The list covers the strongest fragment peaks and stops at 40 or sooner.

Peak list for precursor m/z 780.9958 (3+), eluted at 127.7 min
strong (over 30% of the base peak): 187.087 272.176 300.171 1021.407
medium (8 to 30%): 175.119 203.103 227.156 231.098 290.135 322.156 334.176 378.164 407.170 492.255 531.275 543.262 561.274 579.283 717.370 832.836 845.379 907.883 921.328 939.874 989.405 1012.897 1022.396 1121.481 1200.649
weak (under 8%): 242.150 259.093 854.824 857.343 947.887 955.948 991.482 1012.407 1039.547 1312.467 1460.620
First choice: IWYGIATSHDFESHDGM(ox)TEE - 85%
Mods: oxidation on M17
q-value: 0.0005
Precursor neutral mass: 2339.966 Da
Order not fixed by the main ion series: I1-W2, G4-I5, A6-H9, D10-E12, S13-E20
Explained peaks: {"203.103": "int TE-CO", "231.098": "int TE", "242.150": "int GIA", "259.093": "y2-H2O", "272.176": "a2", "300.171": "b2", "334.176": "int YGI", "407.170": "int WYG", "854.824": "y15 2+", "907.883": "y17-CH4SO 2+", "921.328": "y8", "939.874": "y17 2+", "989.405": "y18-CH4SO 2+", "1012.407": "y18-H2O 2+", "1021.407": "y18 2+", "1312.467": "y11"}

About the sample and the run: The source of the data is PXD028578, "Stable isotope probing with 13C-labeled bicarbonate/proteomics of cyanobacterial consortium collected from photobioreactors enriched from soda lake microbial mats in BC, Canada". Sample from Phormidium sp. OSCR. Protease: trypsin. Fragment spectra were generated by HCD and measured on Q Exactive.